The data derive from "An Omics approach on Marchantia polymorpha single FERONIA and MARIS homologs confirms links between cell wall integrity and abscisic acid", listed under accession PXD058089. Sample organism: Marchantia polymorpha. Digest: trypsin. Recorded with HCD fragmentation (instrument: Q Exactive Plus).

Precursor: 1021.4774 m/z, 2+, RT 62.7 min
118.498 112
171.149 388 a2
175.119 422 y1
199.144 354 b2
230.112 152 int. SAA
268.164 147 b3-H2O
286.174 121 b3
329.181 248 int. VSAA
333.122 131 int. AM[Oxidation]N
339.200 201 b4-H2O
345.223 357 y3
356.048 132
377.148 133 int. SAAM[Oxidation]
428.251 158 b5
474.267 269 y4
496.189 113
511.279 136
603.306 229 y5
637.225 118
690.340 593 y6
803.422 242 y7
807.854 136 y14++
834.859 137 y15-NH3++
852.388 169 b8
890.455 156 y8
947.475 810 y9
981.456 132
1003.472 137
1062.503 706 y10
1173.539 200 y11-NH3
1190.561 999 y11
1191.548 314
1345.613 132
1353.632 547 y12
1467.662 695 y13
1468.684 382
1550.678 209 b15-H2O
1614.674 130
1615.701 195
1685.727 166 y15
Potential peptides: {"VVSAAM[Oxidation]NYQDGSLSEEGLR": "99%"}
Modified residues: oxidation on M6; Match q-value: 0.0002; Precursor neutral mass: 2040.940 Da